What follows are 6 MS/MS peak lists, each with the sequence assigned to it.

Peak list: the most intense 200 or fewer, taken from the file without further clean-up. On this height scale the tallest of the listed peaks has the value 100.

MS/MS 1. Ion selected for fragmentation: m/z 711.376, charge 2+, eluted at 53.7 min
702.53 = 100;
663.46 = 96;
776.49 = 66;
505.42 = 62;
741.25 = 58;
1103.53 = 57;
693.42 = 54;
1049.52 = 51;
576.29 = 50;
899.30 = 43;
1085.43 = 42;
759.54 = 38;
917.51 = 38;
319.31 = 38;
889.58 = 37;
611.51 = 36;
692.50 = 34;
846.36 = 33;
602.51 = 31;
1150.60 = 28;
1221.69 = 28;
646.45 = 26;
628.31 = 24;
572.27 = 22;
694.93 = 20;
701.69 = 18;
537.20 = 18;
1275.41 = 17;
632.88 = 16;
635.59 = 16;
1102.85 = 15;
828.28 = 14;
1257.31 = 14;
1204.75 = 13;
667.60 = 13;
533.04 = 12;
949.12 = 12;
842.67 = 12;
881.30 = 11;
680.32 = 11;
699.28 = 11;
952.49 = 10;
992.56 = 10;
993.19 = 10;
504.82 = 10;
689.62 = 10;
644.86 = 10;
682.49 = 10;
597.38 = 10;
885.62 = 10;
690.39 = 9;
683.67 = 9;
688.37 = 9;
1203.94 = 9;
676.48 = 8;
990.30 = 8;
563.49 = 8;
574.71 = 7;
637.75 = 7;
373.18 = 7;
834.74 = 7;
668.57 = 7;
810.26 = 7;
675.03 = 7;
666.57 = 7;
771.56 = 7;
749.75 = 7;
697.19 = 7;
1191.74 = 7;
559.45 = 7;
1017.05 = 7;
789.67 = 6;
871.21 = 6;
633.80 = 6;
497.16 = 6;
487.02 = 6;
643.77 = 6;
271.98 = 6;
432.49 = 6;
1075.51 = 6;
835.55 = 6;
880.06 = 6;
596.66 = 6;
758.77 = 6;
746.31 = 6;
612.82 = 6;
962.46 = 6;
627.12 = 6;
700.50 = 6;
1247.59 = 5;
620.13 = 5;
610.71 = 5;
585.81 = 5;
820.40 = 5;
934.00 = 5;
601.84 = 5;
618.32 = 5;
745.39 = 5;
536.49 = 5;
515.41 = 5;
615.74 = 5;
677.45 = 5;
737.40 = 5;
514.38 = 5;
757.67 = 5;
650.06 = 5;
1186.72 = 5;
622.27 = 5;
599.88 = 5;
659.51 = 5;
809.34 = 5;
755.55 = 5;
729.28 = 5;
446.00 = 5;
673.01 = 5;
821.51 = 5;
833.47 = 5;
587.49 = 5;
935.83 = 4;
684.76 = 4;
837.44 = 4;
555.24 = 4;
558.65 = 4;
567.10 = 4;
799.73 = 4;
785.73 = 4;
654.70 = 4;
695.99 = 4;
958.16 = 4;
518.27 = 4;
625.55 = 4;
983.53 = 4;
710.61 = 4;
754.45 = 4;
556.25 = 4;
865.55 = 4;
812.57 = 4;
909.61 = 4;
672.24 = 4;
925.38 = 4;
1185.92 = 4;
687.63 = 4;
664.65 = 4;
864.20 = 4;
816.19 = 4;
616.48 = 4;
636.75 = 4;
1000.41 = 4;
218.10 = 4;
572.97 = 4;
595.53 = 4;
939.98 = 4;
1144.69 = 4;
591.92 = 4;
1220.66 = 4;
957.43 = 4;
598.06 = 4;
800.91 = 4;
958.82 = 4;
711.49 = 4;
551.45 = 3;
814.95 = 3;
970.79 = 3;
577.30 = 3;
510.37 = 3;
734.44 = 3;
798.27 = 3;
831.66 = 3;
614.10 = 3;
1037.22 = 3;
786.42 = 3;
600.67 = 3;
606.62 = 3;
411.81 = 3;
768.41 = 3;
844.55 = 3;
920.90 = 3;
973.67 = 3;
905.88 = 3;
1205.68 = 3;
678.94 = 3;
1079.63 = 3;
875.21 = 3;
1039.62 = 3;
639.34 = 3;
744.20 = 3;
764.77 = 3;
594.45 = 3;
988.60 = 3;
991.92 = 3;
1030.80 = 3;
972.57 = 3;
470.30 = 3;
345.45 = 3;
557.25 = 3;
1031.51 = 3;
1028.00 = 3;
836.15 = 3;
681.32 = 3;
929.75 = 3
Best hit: SLATC[+57.0215]IISAWTAK - 99%
Matched intensity: 39%
Bond coverage: 10 of 12
From protein: Transcription elongation factor S-II, putative (28H13.140, Q586X9)
Measured neutral mass: 1420.737 Da
Interpreted peaks:
319.31: y3
373.18: b4
505.42: y4
576.29: y5
577.30: y5 isotope
611.51: y11^2
628.31: b6-H2O
646.45: b6
663.46: y6
664.65: y6 isotope
702.53: precursor-H2O^2
759.54: b7
776.49: y7
846.36: b8
889.58: y8
917.51: b9
1049.52: y9
1103.53: b10
1150.60: y10
1204.75: b11
1205.68: b11 isotope
1221.69: y11

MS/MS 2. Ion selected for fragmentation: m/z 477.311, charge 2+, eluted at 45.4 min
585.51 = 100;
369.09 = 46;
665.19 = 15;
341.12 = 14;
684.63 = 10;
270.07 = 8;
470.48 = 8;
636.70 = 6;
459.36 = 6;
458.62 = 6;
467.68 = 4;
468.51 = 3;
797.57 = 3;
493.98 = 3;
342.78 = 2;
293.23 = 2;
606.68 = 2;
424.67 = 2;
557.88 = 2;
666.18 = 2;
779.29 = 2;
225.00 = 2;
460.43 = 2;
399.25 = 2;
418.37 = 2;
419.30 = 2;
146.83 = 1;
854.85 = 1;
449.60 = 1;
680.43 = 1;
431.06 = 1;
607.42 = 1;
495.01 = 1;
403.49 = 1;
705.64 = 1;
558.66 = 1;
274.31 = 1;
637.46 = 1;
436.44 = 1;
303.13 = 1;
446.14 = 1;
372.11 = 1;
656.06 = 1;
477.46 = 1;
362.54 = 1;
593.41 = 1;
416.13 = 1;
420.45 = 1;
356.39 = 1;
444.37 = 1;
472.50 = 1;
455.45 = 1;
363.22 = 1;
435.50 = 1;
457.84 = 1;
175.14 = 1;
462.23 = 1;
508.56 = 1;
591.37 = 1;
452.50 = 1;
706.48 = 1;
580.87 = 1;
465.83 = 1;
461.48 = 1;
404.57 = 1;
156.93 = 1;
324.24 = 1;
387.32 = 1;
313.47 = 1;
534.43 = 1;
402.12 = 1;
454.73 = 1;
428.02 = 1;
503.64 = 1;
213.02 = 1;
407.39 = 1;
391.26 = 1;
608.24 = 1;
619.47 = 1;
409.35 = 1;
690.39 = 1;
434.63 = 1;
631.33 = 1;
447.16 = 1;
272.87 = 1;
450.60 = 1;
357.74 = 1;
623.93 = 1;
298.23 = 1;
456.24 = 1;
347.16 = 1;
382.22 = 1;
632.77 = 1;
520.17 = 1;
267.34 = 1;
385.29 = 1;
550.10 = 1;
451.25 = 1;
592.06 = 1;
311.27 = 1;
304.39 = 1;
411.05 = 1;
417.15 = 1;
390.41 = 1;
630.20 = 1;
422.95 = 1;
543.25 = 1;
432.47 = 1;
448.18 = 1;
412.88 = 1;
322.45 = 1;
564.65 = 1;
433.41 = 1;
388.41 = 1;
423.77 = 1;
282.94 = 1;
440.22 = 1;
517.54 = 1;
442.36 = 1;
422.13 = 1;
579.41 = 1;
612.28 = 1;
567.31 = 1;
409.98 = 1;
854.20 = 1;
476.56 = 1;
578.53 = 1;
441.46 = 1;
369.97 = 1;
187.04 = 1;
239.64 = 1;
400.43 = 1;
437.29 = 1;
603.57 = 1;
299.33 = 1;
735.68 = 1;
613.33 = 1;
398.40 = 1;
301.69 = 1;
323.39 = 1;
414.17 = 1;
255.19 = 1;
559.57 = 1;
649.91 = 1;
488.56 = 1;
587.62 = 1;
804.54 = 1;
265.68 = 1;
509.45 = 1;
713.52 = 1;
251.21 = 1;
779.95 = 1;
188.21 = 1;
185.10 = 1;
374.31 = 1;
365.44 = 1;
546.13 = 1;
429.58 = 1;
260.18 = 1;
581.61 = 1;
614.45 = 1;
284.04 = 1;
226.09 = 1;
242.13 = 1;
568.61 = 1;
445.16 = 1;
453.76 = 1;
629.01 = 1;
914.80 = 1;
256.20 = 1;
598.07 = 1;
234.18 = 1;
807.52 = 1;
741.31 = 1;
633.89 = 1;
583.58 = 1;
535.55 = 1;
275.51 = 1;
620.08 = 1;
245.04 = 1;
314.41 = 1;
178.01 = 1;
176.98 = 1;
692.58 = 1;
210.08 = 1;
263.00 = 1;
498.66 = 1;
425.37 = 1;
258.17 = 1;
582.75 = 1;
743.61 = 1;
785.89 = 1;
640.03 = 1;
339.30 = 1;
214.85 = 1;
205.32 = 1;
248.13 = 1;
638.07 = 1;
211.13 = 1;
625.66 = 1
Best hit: VGLVPTLVR - 99%
Matched intensity: 56%
Bond coverage: 3 of 8
From protein: Uncharacterized protein (Tb06.30P15.340, Q586I0)
Measured neutral mass: 952.607 Da
Interpreted peaks:
270.07: b3
293.23: y5^2
341.12: a4
342.78: y6^2
369.09: b4 or y3-H2O
470.48: y4-H2O
585.51: y5
684.63: y6
797.57: y7

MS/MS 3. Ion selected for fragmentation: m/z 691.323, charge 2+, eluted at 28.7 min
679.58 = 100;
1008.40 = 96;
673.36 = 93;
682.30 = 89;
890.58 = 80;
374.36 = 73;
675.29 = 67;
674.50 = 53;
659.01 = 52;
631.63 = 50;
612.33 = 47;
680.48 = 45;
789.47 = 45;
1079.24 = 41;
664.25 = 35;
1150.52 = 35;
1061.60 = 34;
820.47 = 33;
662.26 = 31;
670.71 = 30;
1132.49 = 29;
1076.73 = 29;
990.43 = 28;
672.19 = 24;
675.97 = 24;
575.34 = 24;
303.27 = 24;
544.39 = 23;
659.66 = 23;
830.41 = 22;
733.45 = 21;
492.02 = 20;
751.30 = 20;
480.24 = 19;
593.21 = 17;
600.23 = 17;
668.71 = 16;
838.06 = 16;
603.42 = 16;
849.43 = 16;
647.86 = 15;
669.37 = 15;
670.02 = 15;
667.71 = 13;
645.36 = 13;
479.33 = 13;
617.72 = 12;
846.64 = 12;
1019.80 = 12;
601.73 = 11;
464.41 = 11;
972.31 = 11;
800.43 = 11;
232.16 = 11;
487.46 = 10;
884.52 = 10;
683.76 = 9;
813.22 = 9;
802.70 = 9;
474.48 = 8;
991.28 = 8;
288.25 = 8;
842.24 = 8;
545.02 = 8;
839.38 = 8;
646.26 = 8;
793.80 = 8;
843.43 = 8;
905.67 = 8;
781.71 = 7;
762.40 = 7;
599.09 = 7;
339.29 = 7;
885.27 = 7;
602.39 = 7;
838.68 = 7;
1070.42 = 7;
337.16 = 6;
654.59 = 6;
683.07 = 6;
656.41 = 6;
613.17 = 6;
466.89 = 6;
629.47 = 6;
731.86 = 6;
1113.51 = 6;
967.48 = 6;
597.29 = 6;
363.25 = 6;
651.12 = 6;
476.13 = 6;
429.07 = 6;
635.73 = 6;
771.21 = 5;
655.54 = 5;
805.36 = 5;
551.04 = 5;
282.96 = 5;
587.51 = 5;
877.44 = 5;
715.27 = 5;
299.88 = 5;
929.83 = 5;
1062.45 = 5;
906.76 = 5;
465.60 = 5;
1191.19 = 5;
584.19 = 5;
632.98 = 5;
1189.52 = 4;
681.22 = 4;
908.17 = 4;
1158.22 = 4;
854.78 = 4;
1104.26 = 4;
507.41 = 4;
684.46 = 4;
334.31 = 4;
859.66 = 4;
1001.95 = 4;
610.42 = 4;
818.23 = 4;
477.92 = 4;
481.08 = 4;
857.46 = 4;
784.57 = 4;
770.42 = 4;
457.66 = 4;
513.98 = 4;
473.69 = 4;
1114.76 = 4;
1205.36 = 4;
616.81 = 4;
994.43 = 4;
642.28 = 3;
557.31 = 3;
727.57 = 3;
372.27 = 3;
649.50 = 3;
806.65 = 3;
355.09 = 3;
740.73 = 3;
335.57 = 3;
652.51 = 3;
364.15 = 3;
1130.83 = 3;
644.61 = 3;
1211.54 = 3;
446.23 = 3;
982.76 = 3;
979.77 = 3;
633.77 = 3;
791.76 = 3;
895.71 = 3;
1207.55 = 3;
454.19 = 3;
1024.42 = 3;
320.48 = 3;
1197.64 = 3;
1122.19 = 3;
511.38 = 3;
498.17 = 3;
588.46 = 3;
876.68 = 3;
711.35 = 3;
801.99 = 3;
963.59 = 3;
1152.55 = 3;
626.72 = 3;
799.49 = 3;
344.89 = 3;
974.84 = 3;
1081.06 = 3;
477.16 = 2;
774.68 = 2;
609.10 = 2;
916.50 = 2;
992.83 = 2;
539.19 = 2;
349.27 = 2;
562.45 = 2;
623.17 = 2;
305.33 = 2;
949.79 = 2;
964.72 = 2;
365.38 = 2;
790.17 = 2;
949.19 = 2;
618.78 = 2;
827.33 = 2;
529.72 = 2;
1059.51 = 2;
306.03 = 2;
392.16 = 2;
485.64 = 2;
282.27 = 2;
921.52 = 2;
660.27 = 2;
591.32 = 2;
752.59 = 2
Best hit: SAM[+15.9949]GETSASGIAAGR - 99%
Matched intensity: 39%
Bond coverage: 13 of 14
From protein: 5'-3' exoribonuclease 2 (Tb07.26A24.100, Q57XA6)
Measured neutral mass: 1380.631 Da
Interpreted peaks:
232.16: y2
288.25: b3-H2O
303.27: y3
363.25: b4
374.36: y4
464.41: a5
487.46: y5
544.39: y6
575.34: b6-H2O
593.21: b6
612.33: y13^2
631.63: y7
647.86: y14^2
662.26: b7-H2O
682.30: precursor-H2O^2
733.45: b8-H2O
751.30: b8
789.47: y9
820.47: b9-H2O
877.44: b10-H2O
890.58: y10
990.43: b11-H2O
991.28: b11-H2O isotope
1008.40: b11
1019.80: y11
1061.60: b12-H2O
1062.45: b12-H2O isotope
1076.73: y12
1132.49: b13-H2O
1150.52: b13
1207.55: b14

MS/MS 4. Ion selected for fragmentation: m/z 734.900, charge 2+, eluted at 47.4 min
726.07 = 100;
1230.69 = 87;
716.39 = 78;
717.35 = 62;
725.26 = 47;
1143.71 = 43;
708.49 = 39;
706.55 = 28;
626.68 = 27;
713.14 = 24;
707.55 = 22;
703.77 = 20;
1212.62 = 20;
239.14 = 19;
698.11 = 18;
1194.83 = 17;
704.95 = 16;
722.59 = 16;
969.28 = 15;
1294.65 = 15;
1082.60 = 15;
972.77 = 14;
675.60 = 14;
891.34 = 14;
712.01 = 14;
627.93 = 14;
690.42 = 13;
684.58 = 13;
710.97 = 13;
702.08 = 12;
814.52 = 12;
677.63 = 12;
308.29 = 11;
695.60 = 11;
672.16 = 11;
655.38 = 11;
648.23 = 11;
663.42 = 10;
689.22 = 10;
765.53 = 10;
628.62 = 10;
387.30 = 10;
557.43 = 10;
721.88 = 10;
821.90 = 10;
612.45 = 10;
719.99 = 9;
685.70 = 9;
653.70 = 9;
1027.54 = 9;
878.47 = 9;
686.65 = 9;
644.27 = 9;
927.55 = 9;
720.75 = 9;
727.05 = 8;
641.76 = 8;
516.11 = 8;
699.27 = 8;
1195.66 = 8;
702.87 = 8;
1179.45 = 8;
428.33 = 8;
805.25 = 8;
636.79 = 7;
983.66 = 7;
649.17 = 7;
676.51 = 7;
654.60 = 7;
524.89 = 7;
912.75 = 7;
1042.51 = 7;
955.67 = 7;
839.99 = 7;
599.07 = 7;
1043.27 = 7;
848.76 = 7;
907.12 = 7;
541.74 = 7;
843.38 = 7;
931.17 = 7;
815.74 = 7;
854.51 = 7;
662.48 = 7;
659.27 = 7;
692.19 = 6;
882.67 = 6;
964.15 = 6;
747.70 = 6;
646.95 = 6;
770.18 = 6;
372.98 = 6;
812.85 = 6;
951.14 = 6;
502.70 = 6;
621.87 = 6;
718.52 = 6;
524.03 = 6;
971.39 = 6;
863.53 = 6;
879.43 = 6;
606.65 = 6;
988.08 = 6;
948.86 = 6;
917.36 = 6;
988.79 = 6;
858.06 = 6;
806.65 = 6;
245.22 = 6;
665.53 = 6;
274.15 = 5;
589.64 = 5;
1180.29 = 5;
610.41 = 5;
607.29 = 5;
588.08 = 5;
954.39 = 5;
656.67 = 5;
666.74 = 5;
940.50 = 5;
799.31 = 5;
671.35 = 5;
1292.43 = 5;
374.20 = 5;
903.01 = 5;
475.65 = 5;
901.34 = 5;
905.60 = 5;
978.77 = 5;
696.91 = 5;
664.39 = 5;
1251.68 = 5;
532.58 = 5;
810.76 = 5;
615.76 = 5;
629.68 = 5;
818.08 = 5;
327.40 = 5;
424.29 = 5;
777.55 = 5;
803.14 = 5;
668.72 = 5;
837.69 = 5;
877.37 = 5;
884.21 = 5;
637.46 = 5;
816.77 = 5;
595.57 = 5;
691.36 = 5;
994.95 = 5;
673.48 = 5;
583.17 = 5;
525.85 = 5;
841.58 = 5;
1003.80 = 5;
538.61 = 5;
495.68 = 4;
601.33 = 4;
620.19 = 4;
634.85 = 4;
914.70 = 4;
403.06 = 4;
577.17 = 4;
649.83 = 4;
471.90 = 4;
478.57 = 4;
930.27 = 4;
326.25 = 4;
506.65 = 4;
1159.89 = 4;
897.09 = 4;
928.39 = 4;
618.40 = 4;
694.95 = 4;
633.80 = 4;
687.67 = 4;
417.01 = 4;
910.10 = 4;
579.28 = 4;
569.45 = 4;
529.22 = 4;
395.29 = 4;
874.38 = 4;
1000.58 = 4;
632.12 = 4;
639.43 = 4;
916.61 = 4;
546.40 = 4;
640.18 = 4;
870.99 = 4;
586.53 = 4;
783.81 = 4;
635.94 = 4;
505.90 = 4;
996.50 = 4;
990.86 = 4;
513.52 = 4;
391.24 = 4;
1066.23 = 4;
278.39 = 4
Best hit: THSTDLQWLLVR - 99%
Matched intensity: 18%
Bond coverage: 8 of 11
From protein: 60S ribosomal protein L28, putative (Tb11.02.4050, Q385E9)
Measured neutral mass: 1467.785 Da
Interpreted peaks:
239.14: b2
274.15: y2
326.25: b3
387.30: y3
655.38: b6
684.58: y11^2
726.07: precursor-H2O^2
814.52: y6
927.55: y7
928.39: y7 isotope
1082.60: b9
1143.71: y9
1230.69: y10
1294.65: b11

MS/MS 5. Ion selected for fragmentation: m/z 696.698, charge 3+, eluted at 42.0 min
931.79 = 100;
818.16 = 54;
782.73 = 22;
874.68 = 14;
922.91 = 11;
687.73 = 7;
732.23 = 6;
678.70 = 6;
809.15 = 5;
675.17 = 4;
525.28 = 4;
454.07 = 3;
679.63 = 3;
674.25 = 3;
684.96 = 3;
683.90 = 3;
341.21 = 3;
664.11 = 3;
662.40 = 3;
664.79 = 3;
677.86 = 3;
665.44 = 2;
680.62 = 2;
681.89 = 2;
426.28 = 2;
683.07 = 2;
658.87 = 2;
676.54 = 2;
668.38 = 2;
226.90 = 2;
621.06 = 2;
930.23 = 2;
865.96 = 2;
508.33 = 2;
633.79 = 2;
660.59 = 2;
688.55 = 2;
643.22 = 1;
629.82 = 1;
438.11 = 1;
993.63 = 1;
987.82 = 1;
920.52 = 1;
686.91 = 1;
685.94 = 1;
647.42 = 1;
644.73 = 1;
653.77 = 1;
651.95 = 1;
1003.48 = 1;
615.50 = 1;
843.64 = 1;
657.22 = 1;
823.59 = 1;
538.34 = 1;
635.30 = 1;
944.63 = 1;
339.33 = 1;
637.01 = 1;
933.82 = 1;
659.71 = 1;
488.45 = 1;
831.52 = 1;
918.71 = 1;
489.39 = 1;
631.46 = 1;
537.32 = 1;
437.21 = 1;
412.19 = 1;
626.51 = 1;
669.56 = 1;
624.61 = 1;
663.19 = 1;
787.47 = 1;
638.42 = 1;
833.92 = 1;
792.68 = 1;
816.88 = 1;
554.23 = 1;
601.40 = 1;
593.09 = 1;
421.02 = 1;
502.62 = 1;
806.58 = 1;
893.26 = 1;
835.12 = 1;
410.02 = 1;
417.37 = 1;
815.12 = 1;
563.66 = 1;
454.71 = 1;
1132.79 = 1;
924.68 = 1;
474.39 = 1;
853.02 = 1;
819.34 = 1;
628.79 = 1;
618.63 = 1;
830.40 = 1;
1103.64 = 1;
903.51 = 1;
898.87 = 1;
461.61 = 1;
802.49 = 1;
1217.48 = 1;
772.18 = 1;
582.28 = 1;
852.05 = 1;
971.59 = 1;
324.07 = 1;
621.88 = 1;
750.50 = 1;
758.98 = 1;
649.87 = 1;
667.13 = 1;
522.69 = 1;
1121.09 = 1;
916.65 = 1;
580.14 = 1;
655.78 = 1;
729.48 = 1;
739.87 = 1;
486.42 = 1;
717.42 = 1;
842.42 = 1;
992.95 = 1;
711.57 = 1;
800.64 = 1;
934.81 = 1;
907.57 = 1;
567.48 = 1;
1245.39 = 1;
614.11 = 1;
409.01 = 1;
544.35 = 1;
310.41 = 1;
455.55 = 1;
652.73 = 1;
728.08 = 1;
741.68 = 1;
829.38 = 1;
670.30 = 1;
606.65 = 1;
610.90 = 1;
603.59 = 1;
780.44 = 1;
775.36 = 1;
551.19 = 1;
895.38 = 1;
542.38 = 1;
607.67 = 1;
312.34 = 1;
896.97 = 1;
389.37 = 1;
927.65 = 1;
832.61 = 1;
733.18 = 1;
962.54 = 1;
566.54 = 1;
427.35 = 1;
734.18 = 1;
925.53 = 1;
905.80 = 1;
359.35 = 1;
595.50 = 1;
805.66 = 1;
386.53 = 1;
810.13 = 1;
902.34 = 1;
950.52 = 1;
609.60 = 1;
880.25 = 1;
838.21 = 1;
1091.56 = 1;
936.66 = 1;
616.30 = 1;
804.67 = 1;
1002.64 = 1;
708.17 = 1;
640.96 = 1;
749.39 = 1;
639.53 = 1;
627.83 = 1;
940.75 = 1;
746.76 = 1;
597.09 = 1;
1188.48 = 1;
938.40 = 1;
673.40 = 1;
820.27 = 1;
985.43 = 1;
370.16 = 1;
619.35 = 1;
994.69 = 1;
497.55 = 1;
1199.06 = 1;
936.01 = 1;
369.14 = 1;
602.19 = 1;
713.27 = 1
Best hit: LINIATDSAQLDDVTDKQK - 90%
Matched intensity: 52%
Bond coverage: 5 of 18
From protein: Lipophosphoglycan biosynthetic protein, putative (Tb03.28C22.1060, Q57W94)
Measured neutral mass: 2087.072 Da
Interpreted peaks:
341.21: b3
426.28: a4
454.07: b4
525.28: b5
665.44: y12-H2O^2
674.25: y12^2
782.73: y14^2
818.16: y15^2
874.68: y16^2
922.91: y17-NH3^2 or y17-H2O^2
931.79: y17^2

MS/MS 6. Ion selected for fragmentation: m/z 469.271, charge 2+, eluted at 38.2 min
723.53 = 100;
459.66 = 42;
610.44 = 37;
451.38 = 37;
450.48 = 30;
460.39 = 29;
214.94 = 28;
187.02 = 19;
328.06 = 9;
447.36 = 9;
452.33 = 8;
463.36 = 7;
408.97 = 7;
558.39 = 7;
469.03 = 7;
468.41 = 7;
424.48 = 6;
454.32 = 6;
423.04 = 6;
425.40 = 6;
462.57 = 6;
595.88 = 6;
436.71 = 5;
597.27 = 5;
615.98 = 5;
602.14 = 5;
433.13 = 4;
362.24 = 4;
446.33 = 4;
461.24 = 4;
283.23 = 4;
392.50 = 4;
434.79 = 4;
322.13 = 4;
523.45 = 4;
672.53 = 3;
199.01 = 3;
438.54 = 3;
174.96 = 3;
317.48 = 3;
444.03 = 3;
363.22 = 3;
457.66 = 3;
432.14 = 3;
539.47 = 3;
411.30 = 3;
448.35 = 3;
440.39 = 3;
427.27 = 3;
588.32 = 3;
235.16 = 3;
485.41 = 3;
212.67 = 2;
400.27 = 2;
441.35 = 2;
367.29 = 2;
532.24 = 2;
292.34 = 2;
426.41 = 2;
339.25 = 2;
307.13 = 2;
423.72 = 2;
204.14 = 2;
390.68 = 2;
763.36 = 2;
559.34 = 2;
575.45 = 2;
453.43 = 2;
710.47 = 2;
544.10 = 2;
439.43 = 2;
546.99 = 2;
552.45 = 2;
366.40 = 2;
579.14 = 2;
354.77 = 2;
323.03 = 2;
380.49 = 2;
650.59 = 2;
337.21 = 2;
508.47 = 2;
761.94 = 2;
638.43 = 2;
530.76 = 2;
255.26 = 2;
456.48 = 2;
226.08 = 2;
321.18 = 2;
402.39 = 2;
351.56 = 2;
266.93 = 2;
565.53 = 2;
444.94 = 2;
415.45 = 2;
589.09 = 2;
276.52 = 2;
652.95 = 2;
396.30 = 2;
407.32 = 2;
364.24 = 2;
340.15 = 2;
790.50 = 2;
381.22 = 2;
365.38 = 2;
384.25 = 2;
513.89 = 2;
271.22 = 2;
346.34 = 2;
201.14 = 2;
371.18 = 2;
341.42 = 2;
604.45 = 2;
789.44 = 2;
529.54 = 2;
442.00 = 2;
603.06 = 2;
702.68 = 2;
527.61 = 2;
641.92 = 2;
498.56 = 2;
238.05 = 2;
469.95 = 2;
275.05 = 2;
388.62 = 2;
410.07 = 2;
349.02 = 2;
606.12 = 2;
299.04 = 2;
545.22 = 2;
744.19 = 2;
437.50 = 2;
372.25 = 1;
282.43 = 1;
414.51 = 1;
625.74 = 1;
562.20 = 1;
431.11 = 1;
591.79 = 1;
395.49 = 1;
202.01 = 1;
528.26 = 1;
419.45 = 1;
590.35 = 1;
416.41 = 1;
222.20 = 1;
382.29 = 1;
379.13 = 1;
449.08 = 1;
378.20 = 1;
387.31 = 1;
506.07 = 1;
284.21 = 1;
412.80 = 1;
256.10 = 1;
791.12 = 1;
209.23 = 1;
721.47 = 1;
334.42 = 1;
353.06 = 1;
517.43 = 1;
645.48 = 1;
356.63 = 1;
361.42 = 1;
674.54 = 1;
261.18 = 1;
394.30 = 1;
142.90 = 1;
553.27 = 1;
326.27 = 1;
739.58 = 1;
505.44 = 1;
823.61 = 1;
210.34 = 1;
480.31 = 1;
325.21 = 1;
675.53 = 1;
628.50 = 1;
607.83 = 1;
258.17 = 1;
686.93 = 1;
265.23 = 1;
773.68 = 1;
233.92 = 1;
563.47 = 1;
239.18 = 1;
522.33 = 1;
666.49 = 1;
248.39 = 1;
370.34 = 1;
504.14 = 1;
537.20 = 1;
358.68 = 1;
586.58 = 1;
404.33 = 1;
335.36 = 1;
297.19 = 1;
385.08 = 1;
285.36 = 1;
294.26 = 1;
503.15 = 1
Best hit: TLIFTNTK - 85%
Matched intensity: 26%
Bond coverage: 3 of 7
From protein: RNA helicase (Tb05.45E22.770, Q57Z07)
Measured neutral mass: 936.527 Da
Interpreted peaks:
446.33: y4-NH3
447.36: a4
460.39: precursor-H2O^2
463.36: y4
558.39: b5-H2O
559.34: b5-H2O isotope
610.44: y5
723.53: y6

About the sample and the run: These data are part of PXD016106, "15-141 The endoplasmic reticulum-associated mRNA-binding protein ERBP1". Material from Trypanosoma brucei was analysed. The study characterises the Trypanosoma brucei ER-associated mRNA-binding protein ERBP1. Proteins co-purifying with TAP-tagged ERBP1 from bloodstream-form cells were identified by LC-MS in three independent experiments, with TAP-GFP cell lines as control. Sample details: material: bloodstream-form cells, affinity-purified protein complexes; extract: tandem affinity purification eluate. Proteins were proteolysed with trypsin. Run on LTQ Orbitrap, fragmented with CID. MS2 resolution: low (0.5 m/z tolerance).